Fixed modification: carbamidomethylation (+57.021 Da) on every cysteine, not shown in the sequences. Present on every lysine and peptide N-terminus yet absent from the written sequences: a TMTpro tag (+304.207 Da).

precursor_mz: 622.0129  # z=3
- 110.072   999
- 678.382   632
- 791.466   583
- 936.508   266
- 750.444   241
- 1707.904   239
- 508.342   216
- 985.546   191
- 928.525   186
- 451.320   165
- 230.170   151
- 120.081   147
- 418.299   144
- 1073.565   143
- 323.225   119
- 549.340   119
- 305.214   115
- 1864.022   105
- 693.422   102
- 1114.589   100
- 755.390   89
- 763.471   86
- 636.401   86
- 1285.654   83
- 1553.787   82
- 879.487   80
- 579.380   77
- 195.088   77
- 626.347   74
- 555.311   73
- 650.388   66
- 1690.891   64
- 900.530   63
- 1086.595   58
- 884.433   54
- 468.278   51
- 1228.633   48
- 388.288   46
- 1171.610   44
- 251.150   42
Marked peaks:
ion	m/z
H immonium	110.072
b3	678.382
b4	791.466
y8	936.508
y6	750.444
y2	508.342
b6	985.546
b5	928.525
y1	451.320
b1	418.299
y9	1073.565
b2	549.340
whole tag	305.214
p	1864.022
y5	693.422
b7	1114.589
a4	763.471
y4	636.401
b10	1285.654
y7	879.487
y3	579.380
internal HG	195.088
a3	650.388
a5	900.530
a7	1086.595
b9	1228.633
b8	1171.610
internal LH	251.150
Leading candidate: LMELHGEGGGAGK (almost certain)
Mods: only the fixed ones
Elemental formula: C68[13C]14H136N18[15N]4O24S
Precursor mass error: -0.0 ppm
Matched intensity: 81%
Bond coverage: 12 of 12
Species: Python bivittatus
Order not fixed by the main ion series: none

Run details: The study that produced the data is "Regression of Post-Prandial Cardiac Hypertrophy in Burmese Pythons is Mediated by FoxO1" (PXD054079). Species: Python bivittatus. Sample conditions: material: heart ventricle tissue; mixed: pooled feeding timepoints (TMT multiplex). The proteins had been digested by trypsin. Instrument of acquisition: Q Exactive HF-X. Fragment m/z values are singly charged equivalents where a charge could be assigned, and as recorded otherwise.